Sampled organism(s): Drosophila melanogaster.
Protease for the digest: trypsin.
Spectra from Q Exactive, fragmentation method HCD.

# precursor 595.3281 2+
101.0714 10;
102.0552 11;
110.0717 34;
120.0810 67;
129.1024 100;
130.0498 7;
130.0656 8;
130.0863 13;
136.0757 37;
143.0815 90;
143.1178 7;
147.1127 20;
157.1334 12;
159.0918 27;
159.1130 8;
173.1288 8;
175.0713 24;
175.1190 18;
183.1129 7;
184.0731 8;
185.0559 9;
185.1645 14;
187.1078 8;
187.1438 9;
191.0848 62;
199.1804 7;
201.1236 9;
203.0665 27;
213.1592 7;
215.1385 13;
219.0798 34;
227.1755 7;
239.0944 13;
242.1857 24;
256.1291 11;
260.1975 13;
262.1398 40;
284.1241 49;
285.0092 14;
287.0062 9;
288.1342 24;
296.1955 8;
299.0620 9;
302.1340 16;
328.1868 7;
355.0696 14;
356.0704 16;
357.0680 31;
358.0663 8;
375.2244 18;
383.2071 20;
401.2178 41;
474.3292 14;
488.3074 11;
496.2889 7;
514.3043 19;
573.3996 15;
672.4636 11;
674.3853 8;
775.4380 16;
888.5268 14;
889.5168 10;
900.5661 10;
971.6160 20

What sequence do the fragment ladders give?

Precursor: m/z 595.3281; charge: 2+; neutral mass: 1188.642 Da.

y series from the C-terminal end, starting value H2O + H+ (19.018):
y2 262.1398: +243.1220 = perhaps D + K, or R + S (order unknown)
y3 375.2244: +113.0846 = L/I
y4 488.3074: +113.0830 = L/I
y5 674.3853: +186.0779 = W
y6 775.4380: +101.0527 = T
y7 888.5268: +113.0888 = L/I
Final y -> MH+: 301.12 = perhaps D + W (order unknown)

b ions, from the N-terminus, starting at a proton (1.007):
b2 203.0665: +202.0592 = perhaps A + M, or C + V, or D + S (order unknown)
b3 302.1340: +99.0675 = V

Partial sequence: [202.0592 Da]VLTWLL[243.1220 Da]. Each L may be isoleucine.

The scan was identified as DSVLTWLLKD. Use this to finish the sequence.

202.0592 Da is DS, whose residues add up to 202.059.
243.1220 Da is KD, whose residues add up to 243.122.
The peptide's calculated mass is 1188.639 Da.

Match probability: 99%
Annotation: 159.0918: W immonium | 175.0713: a2 | 185.0559: b2-H2O | 203.0665: b2 | 262.1398: y2 | 284.1241: b3-H2O | 302.1340: b3 | 375.2244: y3 | 383.2071: int(LTW-H2O) | 401.2178: int(LTW) | 488.3074: y4 | 514.3043: int(LTWL) | 674.3853: y5 | 775.4380: y6 | 888.5268: y7